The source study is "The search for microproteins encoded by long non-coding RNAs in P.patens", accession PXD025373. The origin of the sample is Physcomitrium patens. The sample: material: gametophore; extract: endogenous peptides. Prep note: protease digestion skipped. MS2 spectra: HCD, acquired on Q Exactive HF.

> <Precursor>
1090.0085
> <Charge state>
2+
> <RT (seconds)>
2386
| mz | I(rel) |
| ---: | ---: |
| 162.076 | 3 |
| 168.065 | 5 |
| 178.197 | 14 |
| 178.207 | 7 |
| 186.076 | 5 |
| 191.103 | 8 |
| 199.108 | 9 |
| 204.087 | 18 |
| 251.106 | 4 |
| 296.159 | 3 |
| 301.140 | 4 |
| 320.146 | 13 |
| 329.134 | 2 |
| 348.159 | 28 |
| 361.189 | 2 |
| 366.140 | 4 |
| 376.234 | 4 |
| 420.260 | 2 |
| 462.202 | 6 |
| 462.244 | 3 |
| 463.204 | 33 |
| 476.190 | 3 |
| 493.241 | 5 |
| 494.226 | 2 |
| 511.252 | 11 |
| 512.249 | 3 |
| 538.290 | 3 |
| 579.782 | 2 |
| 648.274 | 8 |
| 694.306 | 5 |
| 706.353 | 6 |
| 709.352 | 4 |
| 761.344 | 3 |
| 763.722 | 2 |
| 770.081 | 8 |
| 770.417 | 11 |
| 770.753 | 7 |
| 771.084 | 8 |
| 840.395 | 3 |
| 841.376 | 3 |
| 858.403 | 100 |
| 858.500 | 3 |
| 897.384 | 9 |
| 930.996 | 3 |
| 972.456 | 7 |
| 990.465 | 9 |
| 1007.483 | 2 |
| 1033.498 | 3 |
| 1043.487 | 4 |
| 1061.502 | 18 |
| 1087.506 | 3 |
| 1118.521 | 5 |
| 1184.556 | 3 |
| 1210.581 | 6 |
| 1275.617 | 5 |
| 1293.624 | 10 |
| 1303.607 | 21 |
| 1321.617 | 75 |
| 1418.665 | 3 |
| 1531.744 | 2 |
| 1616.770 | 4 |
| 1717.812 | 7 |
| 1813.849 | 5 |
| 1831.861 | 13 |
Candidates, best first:
1. HPINPTTGGDAPYPPTTNPTM (99%)
Chemical formula: C95H143N25O32S; Precursor error: -1.2 ppm; Bonds covered: 10 of 20; Source protein: GRAM domain-containing protein (LOC112274821, A0A2K1IMD1); Measured neutral mass: 2178.002 Da; Order not fixed by the main ion series: H1-N4, P5-D10, P15-T16, T20-M21
Marked peaks:
y2+: 251.106
y3+: 348.159
y4+: 462.202
y7+: 761.344
y8+: 858.403
y10+: 1118.521
b4+: 462.244
b10+: 990.465
b11+: 1061.502
b12++: 579.782
b13+: 1321.617
b14+: 1418.665
b16+: 1616.770
b17+: 1717.812
b18+: 1831.861
y8-H2O+: 840.395
y8-NH3+: 841.376
b10-H2O+: 972.456
b11-H2O+: 1043.487
b13-H2O+: 1303.607
b18-H2O+: 1813.849
a13+: 1293.624
int PT: 199.108
int PPT: 296.159
int PPTTN: 511.252